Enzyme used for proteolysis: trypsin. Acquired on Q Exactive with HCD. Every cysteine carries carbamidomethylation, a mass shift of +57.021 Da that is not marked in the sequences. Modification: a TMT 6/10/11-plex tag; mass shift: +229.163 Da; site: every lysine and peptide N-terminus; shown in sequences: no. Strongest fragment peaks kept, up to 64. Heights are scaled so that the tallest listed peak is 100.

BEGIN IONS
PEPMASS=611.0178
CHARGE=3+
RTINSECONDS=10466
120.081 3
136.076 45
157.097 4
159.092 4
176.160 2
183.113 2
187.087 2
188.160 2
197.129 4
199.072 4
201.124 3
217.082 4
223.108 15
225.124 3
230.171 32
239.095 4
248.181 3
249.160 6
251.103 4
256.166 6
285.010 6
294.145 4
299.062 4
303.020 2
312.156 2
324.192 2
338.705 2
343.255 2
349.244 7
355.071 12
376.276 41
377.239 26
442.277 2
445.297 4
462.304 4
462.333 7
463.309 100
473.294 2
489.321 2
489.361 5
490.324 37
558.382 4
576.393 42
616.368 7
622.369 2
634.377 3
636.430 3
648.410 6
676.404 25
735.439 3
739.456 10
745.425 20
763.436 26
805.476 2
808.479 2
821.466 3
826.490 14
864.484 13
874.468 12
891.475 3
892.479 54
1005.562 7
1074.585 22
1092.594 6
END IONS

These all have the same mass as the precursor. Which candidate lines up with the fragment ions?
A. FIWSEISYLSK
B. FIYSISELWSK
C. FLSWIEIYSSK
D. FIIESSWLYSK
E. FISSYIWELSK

Chosen: A (FIWSEISYLSK).

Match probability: 99%
Interpreted peaks:
120.081	imm F
136.076	imm Y
159.092	imm W
183.113	internal IS-H2O
199.072	internal SE-H2O
201.124	internal IS
217.082	internal SE
223.108	internal SY-CO
230.171	cleaved tag
251.103	internal SY
349.244	a_1+
376.276	y_1+
377.239	b_1+
445.297	y_2-H2O+
462.333	a_2+
463.309	y_2+
490.324	b_2+
558.382	y_3-H2O+
576.393	y_3+
648.410	a_3+
676.404	b_3+
735.439	a_4+
739.456	y_4+
745.425	b_4-H2O+
763.436	b_4+
808.479	y_5-H2O+
826.490	y_5+
864.484	a_5+
874.468	b_5-H2O+
892.479	b_5+
1005.562	b_6+
1074.585	b_7-H2O+
1092.594	b_7+